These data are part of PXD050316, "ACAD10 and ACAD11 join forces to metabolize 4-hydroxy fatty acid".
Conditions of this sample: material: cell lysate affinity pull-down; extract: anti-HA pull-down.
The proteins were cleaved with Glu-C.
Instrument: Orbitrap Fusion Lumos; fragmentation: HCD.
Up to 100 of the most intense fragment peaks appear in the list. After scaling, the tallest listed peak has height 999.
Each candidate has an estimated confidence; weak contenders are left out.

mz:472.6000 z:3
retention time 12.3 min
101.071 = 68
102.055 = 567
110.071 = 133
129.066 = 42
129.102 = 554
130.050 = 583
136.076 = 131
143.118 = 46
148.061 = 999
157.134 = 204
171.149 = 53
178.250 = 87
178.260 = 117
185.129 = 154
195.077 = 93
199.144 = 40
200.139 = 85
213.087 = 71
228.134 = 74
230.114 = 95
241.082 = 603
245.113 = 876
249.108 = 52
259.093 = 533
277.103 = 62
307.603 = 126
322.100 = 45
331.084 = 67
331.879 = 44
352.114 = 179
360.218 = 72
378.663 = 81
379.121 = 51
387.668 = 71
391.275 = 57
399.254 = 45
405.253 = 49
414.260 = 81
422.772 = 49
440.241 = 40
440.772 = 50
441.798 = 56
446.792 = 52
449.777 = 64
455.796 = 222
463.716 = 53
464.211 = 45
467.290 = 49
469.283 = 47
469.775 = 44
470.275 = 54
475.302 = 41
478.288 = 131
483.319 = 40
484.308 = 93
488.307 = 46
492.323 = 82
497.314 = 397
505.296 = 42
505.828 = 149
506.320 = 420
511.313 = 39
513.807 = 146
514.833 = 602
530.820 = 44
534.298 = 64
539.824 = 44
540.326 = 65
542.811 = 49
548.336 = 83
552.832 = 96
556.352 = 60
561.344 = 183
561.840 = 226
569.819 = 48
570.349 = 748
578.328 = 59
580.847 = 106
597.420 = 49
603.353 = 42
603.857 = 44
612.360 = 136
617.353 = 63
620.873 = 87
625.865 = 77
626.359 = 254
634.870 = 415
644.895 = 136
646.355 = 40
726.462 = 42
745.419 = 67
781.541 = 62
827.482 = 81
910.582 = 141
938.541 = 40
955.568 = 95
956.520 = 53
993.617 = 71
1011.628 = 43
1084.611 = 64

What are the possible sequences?
LAKKRLAETQEE
Match confidence: 99%
Close rivals: none

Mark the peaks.
- y1 +E, 148.061
- y2 +E, 277.103
- b2 +LA, 185.129
- b5 +KKR, 597.420
- b7 +LA, 781.541
- b7++, 391.275
- b8 +E, 910.582
- b8++, 455.796
- b9 +T, 1011.628
- b9++, 506.320
- b10++ +Q, 570.349
- b11++ +E, 634.870
- y1-H2O, 130.050
- y2-H2O, 259.093
- b8-H2O++, 446.792
- b9-H2O, 993.617
- b9-H2O++, 497.314
- b10-H2O++, 561.344
- b10-NH3++, 561.840
- b11-H2O++, 625.865
- b11-NH3++, 626.359
- a2, 157.134
- internal AK, 200.139
- internal TQ, 230.114
- internal RLAE, 470.275
- Imm-Q, 101.071
- Imm-E, 102.055